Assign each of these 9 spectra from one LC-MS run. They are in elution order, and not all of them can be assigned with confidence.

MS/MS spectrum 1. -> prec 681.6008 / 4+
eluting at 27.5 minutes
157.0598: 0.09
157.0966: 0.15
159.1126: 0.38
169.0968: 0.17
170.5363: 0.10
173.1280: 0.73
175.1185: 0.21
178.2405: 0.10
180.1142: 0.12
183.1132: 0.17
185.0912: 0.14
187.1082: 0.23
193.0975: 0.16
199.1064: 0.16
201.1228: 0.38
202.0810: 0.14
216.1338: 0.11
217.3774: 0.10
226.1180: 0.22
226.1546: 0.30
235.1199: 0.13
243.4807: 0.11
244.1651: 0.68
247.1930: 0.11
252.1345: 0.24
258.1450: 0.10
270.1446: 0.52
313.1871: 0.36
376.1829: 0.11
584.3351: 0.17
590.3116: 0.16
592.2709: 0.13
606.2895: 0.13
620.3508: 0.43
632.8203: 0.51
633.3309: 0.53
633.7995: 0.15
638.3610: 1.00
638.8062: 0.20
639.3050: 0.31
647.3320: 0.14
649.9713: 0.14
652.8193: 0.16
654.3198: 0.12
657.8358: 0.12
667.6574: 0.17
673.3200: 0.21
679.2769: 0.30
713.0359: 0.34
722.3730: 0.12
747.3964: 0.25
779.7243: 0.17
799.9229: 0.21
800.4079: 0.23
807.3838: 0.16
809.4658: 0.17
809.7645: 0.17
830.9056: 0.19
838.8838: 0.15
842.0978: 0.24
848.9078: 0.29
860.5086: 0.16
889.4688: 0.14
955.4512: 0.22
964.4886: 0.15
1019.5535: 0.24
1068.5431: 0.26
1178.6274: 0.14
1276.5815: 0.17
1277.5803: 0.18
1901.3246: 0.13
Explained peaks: y2 +PK = 244.1651, y8 = 955.4512, y11 +PSH = 1276.5815, y11(2+) = 638.8062, y15(2+) = 848.9078, y19(2+) = 1068.5431, y21(3+) +SN = 779.7243, b2 +VT = 201.1228, b17(3+) = 590.3116, y2-18 = 226.1546, y3-98 = 313.1871, y3-98(2+) = 157.0966, y11-98 = 1178.6274, y15-98(2+) = 799.9229, y19-98(2+) = 1019.5535, b2-18 = 183.1132, b3-18 = 270.1446, a2 = 173.1280, y11(2+) iso1 = 639.3050, y11 iso1 = 1277.5803
Peptide: VTSVSNPTIKPHSVPSHTDLSKS[Phospho]PK
Estimated confidence: highly likely, 90%
Protein: Isoform C of Rho guanine nucleotide exchange factor 7 (Arhgef7, Q9ES28-3)
Location: 558-582
Measured neutral mass: 2722.374 Da

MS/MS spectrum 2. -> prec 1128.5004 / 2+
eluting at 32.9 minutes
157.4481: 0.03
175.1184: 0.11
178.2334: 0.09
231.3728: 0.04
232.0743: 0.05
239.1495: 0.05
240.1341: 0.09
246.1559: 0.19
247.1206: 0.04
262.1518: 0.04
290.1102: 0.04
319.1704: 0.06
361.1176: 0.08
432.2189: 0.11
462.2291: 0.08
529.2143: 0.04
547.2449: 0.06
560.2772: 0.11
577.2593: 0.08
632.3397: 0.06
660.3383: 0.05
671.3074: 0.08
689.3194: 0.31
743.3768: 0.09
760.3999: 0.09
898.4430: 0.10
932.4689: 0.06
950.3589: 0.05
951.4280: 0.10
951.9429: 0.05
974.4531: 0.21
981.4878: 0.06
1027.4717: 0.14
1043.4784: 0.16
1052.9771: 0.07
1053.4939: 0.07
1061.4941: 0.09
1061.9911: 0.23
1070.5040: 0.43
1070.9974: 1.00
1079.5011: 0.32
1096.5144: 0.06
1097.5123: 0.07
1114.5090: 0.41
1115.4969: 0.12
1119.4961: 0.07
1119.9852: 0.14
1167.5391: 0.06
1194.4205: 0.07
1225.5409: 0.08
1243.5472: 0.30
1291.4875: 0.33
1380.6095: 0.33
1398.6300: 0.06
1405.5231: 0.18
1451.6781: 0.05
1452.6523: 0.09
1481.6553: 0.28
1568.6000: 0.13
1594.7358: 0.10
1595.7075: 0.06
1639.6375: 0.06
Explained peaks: y1 +R = 175.1184, y2 +A = 246.1559, y4 +GE = 432.2189, y5 +Q = 560.2772, y6 +E = 689.3194, y9 +GLD = 974.4531, b13 = 1452.6523, y6-18 = 671.3074, y10-98 = 1043.4784, y11-98 = 1114.5090, y12-98 = 1243.5472, y13-98 = 1380.6095, y14-98 = 1481.6553, y15-98 = 1594.7358, y18-98(2+) = 951.4280, b2-18 = 239.1495, b2-17 = 240.1341, b5-17 = 547.2449, b6-17 = 660.3383, b7-18 = 760.3999, b8-17 = 898.4430, p-98(2+) = 1079.5011, p-18(2+) = 1119.4961, p-17(2+) = 1119.9852
Peptide: QKGSYLTHEAS[Phospho]GLDEQGEAR
Estimated confidence: almost certain, 99%
Protein: Cell adhesion molecule 4 (Cadm4, Q8R464)
Location: 351-370
Measured neutral mass: 2254.986 Da

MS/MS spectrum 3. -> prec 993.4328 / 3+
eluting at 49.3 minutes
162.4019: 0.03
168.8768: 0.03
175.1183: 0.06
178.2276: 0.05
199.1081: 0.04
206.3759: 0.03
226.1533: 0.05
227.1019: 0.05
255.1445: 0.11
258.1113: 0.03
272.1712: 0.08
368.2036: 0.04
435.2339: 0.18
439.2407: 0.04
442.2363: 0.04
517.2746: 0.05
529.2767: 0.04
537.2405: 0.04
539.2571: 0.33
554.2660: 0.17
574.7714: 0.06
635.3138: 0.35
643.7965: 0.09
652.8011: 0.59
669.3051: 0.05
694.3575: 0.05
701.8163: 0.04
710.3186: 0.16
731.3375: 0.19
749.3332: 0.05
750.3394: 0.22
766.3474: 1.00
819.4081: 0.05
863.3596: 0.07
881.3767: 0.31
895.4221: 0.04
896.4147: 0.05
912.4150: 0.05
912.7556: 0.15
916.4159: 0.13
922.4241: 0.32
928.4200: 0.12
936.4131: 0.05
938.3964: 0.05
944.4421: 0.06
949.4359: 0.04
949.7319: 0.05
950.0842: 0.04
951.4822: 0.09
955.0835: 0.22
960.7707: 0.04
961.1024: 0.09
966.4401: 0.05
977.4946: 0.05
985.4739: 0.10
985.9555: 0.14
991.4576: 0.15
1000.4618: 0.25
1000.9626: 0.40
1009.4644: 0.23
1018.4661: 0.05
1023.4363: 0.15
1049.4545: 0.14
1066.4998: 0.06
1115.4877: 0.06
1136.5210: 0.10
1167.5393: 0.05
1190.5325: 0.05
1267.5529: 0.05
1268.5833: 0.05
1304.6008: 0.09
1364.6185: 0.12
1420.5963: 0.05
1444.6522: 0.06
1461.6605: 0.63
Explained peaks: y1 +R = 175.1183, y2 +P = 272.1712, y3 +Y = 435.2339, y5 +AE = 635.3138, y6 +D = 750.3394, y8 +AD = 936.4131, y9 +S = 1023.4363, y10 +L = 1136.5210, y11 +M = 1267.5529, y12 +P = 1364.6185, y13 +P = 1461.6605, y13(2+) = 731.3375, y18(2+) = 1049.4545, y26(3+) = 955.0835, b8 = 766.3474, b9 +D = 881.3767, y2-17 = 255.1445, y13-17 = 1444.6522, y18-98(2+) = 1000.4618, b9-18 = 863.3596, b14-98(2+) = 710.3186, p-98(3+) = 960.7707, int(EP-28) = 199.1081, int(EP) = 227.1019, int(PGGR) = 368.2036, int(PGGRGE) = 554.2660, p-98(3+) iso1 = 961.1024, y18-98(2+) iso1 = 1000.9626
Peptide: DPGGRGEPDPERSS[Phospho]PPMLSADDAEYPR
Estimated confidence: highly likely, 85%
Could also be: DPGGRGEPDPERS[Phospho]SPPMLSADDAEYPR - less likely, 5%
The site of the modification is ambiguous.
Protein: SRC kinase signaling inhibitor 1 (Srcin1, Q9QWI6)
Location: 34-60
Measured neutral mass: 2977.277 Da

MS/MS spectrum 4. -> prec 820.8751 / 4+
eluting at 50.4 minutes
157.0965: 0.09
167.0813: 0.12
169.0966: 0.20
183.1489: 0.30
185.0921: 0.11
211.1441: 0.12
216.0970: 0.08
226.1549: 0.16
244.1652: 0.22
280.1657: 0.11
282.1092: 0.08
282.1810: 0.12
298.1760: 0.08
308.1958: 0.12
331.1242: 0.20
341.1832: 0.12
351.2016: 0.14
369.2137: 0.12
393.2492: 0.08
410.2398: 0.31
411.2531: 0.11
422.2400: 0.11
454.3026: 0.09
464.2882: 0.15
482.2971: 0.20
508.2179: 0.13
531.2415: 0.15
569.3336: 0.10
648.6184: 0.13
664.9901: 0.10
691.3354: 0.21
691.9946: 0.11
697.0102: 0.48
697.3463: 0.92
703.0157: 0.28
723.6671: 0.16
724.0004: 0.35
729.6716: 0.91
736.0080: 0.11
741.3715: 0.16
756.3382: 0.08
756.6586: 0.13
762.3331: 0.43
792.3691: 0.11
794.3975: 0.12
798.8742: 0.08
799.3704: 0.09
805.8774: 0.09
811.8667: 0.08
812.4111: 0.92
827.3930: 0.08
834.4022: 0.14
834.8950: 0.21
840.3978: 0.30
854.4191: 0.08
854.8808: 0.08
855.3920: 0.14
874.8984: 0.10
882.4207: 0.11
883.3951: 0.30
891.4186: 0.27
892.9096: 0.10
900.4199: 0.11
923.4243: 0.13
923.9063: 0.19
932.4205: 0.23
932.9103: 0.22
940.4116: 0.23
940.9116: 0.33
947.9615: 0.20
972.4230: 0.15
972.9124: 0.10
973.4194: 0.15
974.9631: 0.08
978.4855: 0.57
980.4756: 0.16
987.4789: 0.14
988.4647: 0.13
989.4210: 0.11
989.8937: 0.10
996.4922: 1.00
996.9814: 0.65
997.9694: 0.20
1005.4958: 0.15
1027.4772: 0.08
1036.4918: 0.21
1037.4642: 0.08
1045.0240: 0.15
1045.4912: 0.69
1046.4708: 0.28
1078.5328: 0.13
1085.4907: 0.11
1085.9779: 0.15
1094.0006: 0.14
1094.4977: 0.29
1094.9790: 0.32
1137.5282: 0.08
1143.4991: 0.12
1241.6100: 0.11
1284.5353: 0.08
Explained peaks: y2 +PK = 244.1652, y4 +PS[Phospho] = 508.2179, y8 = 1036.4918, y20(3+) = 762.3331, b2 +AP = 169.0966, b3 +I = 282.1810, b4 +S = 369.2137, b5 +L = 482.2971, b6 +S = 569.3336, b8 +QD = 812.4111, b10 +PS = 996.4922, b25(3+) = 891.4186, y2-18 = 226.1549, y3-98(2+) = 157.0965, y4-98 = 410.2398, y15-98(2+) = 854.8808, y16-98(2+) = 883.3951, y17-98(2+) = 940.4116, y19-98(2+) = 1045.4912, y20-98(2+) = 1094.0006, y21-98(2+) = 1137.5282, b4-18 = 351.2016, b5-18 = 464.2882, b8-18 = 794.3975, b10-18 = 978.4855, a5 = 454.3026, int(PIS-18) = 280.1657, int(PIS) = 298.1760, int(PPL) = 308.1958, int(SQD) = 331.1242, int(PPLN) = 422.2400, y17-98(2+) iso1 = 940.9116, y20-98(2+) iso1 = 1094.4977
Peptide: APISLSQDPSPPLNGSTTS[Phospho]C[Carbamidomethyl]GPDRRTPS[Phospho]PK
Estimated confidence: less likely, 30%
Could also be: APISLSQDPSPPLNGS[Phospho]TTSC[Carbamidomethyl]GPDRRTPS[Phospho]PK - less likely, 20%; APISLSQDPSPPLNGSTT[Phospho]SC[Carbamidomethyl]GPDRRTPS[Phospho]PK - less likely, 15%; APISLSQDPSPPLNGST[Phospho]TSC[Carbamidomethyl]GPDRRTPS[Phospho]PK - less likely, 15%
The site of the modification is ambiguous.
Protein: Microtubule-associated protein 1A (Map1a, Q9QYR6)
Location: 2039-2068
Measured neutral mass: 3279.471 Da

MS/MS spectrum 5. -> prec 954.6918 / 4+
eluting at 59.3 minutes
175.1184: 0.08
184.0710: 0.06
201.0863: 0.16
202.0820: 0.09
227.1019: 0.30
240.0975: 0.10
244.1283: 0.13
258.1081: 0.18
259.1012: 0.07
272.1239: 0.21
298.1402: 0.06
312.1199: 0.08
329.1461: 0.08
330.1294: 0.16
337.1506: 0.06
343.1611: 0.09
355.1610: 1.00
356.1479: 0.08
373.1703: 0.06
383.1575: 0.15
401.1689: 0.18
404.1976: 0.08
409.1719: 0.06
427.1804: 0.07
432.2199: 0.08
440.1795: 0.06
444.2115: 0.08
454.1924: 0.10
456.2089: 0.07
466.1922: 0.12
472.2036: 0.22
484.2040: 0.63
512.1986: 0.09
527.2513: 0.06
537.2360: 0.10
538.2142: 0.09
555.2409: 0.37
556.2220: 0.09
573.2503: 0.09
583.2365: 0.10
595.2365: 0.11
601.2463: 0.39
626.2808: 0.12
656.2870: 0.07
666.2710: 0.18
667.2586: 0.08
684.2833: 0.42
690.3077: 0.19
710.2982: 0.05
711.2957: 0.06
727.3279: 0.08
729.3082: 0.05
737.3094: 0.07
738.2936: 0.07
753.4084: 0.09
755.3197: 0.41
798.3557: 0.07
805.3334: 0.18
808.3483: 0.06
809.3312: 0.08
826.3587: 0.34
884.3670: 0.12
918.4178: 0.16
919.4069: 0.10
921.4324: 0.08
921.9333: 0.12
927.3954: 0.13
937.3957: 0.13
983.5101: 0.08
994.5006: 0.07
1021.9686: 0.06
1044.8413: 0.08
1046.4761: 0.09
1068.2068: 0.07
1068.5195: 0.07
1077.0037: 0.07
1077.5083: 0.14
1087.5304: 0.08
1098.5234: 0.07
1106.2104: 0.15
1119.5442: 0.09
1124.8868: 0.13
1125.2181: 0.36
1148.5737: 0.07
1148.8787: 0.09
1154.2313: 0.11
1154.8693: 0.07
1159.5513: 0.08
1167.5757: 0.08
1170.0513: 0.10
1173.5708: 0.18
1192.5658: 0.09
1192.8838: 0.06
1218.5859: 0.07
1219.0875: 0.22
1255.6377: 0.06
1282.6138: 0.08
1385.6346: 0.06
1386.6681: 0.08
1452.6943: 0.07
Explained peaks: y1 +R = 175.1184, y3 +QE = 432.2199, y5 +EE = 690.3077, y6 +D = 805.3334, y7 +L = 918.4178, y8 +Q = 1046.4761, y9 +L = 1159.5513, y11 +PE = 1385.6346, y15(2+) = 921.4324, y30(3+) = 1119.5442, b3 +SGG = 202.0820, b4 +G = 259.1012, b14 = 1098.5234, b16 +PS = 1282.6138, y18-98(2+) = 1077.0037, y20-98(2+) = 1170.0513, y21-98(2+) = 1218.5859, b3-18 = 184.0710, b11-17 = 798.3557, y15(2+) iso1 = 921.9333, y18-98(2+) iso1 = 1077.5083
Peptide: SGGGSGGGAARPVSPSPSVLS[Phospho]EGRNEPELQLDEEQER
Estimated confidence: more likely than not, 65%
Could also be: SGGGSGGGAARPVSPSPS[Phospho]VLSEGRNEPELQLDEEQER - less likely, 20%
The site of the modification is ambiguous.
Protein: Calcium-dependent secretion activator 2 (Cadps2, Q8BYR5)
Location: 48-84
Measured neutral mass: 3814.738 Da

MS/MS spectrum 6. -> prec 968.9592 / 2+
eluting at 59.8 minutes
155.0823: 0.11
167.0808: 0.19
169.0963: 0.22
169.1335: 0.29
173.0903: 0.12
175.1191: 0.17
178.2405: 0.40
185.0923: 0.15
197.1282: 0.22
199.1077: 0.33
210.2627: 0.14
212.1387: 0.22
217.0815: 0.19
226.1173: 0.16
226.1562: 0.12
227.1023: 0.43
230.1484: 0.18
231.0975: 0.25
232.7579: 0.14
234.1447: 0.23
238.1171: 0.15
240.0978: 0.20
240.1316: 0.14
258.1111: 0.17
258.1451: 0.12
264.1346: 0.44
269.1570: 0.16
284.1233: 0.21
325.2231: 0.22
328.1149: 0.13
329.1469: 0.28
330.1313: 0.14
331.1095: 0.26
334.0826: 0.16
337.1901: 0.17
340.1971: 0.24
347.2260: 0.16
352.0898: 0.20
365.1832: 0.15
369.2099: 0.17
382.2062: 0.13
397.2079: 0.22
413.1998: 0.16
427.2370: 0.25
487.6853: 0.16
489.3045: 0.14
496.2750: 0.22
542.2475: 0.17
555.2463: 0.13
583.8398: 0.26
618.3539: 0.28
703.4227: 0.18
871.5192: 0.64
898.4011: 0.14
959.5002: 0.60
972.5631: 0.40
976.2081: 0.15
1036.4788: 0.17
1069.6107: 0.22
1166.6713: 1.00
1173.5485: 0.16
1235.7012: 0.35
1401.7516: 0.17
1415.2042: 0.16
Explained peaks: y5 = 489.3045, y7 +TL = 703.4227, y9 +PA = 871.5192, y10 +T = 972.5631, y11 +P = 1069.6107, y12 +P = 1166.6713, y12(2+) = 583.8398, y13-98 = 1235.7012, y13-98(2+) = 618.3539, b3-18 = 331.1095, int(PSS[Phospho]) = 352.0898
Peptide: STC[Carbamidomethyl]APSS[Phospho]PPTPATLGATIK
Estimated confidence: about even, 60%
Could also be: S[Phospho]TC[Carbamidomethyl]APSSPPTPATLGATIK - less likely, 20%; STC[Carbamidomethyl]APS[Phospho]SPPTPATLGATIK - less likely, 5%
The site of the modification is ambiguous.
Protein: GRB2-associated and regulator of MAPK protein (Garem1, Q3UFT3)
Location: 487-505
Measured neutral mass: 1935.904 Da

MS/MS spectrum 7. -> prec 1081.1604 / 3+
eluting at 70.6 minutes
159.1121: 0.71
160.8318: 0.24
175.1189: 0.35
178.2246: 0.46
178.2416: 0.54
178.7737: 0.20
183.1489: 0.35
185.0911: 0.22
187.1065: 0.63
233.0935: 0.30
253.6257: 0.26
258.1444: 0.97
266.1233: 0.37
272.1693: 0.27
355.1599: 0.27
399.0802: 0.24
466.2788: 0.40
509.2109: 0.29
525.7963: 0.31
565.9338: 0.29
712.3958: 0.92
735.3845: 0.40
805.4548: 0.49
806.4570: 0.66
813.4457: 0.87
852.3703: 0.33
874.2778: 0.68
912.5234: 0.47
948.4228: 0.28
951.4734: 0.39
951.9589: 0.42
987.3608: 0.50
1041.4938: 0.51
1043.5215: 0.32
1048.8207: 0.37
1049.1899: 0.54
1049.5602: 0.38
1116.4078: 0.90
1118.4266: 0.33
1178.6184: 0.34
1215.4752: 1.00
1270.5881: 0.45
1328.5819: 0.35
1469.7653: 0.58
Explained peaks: y3 +YRK = 466.2788, y6 +PEL = 805.4548, b2 +HQ = 266.1233, b7 = 874.2778, b8 +I = 987.3608, b9 +E = 1116.4078, b10 +V = 1215.4752, b11 +L = 1328.5819, y12-98 = 1469.7653, y12-98(2+) = 735.3845
Peptide: HQMSC[Carbamidomethyl]DDIEVLSTGTPLQQES[Phospho]PELYRK
Estimated confidence: highly likely, 90%
Protein: Junctophilin-3 (Jph3, Q9ET77)
Location: 437-463
Measured neutral mass: 3240.459 Da

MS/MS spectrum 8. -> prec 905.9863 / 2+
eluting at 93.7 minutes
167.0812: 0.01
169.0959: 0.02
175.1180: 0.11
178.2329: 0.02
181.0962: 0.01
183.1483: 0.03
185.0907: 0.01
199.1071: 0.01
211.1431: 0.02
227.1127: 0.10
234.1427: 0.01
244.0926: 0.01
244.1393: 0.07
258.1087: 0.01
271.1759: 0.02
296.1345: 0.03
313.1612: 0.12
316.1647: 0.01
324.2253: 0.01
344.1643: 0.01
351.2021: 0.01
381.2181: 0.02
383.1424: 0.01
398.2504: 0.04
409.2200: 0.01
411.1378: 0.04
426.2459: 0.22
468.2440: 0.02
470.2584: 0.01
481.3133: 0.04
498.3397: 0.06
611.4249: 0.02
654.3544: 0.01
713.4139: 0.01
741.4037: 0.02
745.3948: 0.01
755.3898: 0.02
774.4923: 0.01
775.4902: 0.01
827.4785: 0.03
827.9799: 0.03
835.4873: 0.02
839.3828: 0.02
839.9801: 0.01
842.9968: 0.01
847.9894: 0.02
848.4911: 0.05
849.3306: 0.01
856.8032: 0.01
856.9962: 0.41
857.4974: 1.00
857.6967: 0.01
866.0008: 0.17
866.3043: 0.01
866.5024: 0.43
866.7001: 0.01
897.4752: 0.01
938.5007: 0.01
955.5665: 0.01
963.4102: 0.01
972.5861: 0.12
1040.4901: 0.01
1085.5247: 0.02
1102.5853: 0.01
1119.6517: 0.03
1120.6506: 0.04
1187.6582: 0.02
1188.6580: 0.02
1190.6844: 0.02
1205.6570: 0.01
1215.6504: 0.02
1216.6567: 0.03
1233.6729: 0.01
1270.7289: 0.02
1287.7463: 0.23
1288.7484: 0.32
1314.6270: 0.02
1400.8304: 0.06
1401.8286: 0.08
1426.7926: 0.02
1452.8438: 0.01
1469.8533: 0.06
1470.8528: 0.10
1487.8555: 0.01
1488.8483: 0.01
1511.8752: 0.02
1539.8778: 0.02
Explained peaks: y1 +R = 175.1180, y4 +PLI = 498.3397, y5 +L = 611.4249, y6 +Y = 774.4923, y8 +PT = 972.5861, y9 +F = 1119.6517, y10 +A = 1190.6844, y11 +P = 1287.7463, y12 +L = 1400.8304, b2 +SR = 244.1393, b3 +S[Phospho] = 411.1378, b7 = 839.3828, y2-17 = 271.1759, y4-17 = 481.3133, y8-17 = 955.5665, y11-17 = 1270.7289, y13-98 = 1469.8533, b2-17 = 227.1127, b3-98 = 313.1612, b4-98 = 426.2459, b7-98 = 741.4037, b9-98(2+) = 470.2584, b10-98 = 1102.5853, b11-98 = 1215.6504, a3 = 383.1424, p-98(2+) = 856.9962, p-17(2+) = 897.4752, int(PAF) = 316.1647, int(LPL) = 324.2253, y6 iso1 = 775.4902, y9 iso1 = 1120.6506, b11-98 iso1 = 1216.6567, y11 iso1 = 1288.7484, y12 iso1 = 1401.8286, y13-98 iso1 = 1470.8528
Peptide: SRS[Phospho]LPAFPTYLPLIR
Estimated confidence: highly likely, 95%
Protein: Lysosomal-trafficking regulator (Lyst, P97412)
Location: 2097-2111
Measured neutral mass: 1809.958 Da

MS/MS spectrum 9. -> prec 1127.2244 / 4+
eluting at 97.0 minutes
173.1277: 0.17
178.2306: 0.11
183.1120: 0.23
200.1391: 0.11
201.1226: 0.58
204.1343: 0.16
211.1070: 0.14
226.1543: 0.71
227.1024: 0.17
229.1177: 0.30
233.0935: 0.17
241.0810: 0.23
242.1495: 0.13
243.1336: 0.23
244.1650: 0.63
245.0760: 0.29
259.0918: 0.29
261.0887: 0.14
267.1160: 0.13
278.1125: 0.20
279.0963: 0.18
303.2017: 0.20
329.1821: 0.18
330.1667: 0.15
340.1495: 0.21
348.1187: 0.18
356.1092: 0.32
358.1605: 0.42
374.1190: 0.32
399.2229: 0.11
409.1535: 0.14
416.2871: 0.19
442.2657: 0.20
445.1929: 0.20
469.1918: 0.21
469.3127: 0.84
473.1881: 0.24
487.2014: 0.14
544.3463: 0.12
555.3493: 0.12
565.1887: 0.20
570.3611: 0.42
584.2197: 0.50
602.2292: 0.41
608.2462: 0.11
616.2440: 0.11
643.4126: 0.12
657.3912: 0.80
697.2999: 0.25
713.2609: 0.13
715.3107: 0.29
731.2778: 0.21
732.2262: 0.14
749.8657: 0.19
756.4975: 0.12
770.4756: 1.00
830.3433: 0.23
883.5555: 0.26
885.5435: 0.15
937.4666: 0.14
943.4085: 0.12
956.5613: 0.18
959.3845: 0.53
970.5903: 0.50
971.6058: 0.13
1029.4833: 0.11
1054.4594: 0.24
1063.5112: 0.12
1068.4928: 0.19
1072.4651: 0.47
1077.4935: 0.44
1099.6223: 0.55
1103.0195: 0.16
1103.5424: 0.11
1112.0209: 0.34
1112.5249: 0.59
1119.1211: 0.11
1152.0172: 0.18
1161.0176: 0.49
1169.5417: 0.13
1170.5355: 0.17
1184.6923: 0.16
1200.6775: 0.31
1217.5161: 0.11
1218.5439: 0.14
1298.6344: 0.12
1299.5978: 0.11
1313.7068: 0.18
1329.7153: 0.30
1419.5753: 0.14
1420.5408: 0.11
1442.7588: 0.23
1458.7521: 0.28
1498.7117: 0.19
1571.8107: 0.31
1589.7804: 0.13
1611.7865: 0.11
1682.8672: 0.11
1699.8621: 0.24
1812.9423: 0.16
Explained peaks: y2 +PK = 244.1650, y4 +PK = 469.3127, y5 +T = 570.3611, y6 +S = 657.3912, y7 +L = 770.4756, y8 +I = 883.5555, y9 +S = 970.5903, y10 +E = 1099.6223, y11 +T = 1200.6775, y12 +E = 1329.7153, y13 +E = 1458.7521, b2 +EV = 229.1177, b3 +E = 358.1605, b4 +E = 487.2014, b5 +D = 602.2292, b6 +L = 715.3107, b7 +D = 830.3433, b8 +E = 959.3845, b9 +L = 1072.4651, y2-18 = 226.1543, y14-18 = 1571.8107, y21-98(2+) = 1161.0176, b2-18 = 211.1070, b3-18 = 340.1495, b4-18 = 469.1918, b5-18 = 584.2197, b6-18 = 697.2999, b9-18 = 1054.4594, b10-18 = 1217.5161, b12-18 = 1419.5753, a2 = 201.1226, a3 = 330.1667, int(PE) = 227.1024, int(EM-28) = 233.0935, int(EE-18) = 241.0810, int(EL) = 243.1336, int(ED) = 245.0760, int(EE) = 259.0918, int(EM) = 261.0887, int(YN) = 278.1125, int(YD) = 279.0963, int(EED-18) = 356.1092, int(EED) = 374.1190, int(LSTP) = 399.2229, int(MYN) = 409.1535, int(DSLE) = 445.1929, int(VEED) = 473.1881
Peptide: EVEEDLDELYDSLEMYNPS[Phospho]DS[Phospho]GPEMEETESILSTPKPK
Estimated confidence: highly likely, 90%
Protein: Phosphofurin acidic cluster sorting protein 1 (Pacs1, Q8K212)
Location: 359-396
Measured neutral mass: 4504.868 Da

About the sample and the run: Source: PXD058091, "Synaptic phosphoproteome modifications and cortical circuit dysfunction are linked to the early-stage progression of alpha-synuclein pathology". Sample origin: Mus musculus. Peptides were generated by digestion with trypsin. Fragmentation: HCD; instrument: Orbitrap Fusion Lumos.